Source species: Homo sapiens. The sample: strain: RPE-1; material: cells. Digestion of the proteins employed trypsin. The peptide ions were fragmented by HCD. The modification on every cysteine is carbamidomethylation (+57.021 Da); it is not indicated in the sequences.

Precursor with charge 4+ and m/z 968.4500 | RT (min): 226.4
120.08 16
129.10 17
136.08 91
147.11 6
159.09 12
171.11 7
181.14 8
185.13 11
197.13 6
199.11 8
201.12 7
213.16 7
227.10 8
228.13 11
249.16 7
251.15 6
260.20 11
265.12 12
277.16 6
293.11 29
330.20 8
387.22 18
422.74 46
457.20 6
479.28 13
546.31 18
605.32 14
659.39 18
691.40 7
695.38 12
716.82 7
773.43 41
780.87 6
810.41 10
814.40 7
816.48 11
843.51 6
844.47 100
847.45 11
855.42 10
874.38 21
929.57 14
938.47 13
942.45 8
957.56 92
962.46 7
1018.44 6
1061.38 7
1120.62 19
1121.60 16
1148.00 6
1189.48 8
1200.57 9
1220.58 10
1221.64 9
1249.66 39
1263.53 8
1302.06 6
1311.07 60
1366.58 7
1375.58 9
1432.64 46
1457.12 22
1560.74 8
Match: RFEIINAIYEPTEEECEWKPDEEDEISEELK via the M+1 peak (probable)
Chemical formula: C169H253N39O63S; Theoretical neutral mass: 3868.7513 Da; Bonds covered: 15 of 30; Source protein: Nucleosome assembly protein 1-like 1 (NAP1L1, P55209); Species: Homo sapiens
Fragment assignments: 844.47 [b7] | 957.56 [b8] | 136.08 [immonium Y] | 1311.07 [y21^2+] | 422.74 [b7^2+] | 1432.64 [y12] | 773.43 [b6] | 1249.66 [b10] | 293.11 [int. YE] | 1457.12 [y23^2+] | 874.38 [y21^3+] | 1120.62 [b9] | 546.31 [b4] | 659.39 [b5] | 387.22 [b6^2+] | 129.10 [y1-H2O] | 120.08 [immonium F] | 605.32 [y5] | 479.28 [b8^2+] | 265.12 [int. YE-CO] | 159.09 [immonium W] | 185.13 [int. AI] | 228.13 [int. IN] | 816.48 [a7] | 260.20 [y2] | 847.45 [y7] | 1375.58 [y22^2+] | 1560.74 [y13] | 330.20 [b5^2+] | 199.11 [int. PT] | 227.10 [int. EP] | 201.12 [int. IS] | 1366.58 [y22-H2O^2+] | 171.11 [int. PT-CO] | 716.82 [y12^2+] | 962.46 [y8] | 249.16 [int. IY-CO] | 780.87 [y13^2+] | 457.20 [int. EPTE] | 1018.44 [y16^2+] | 277.16 [int. IY] | 147.11 [y1] | 1302.06 [y21-H2O^2+]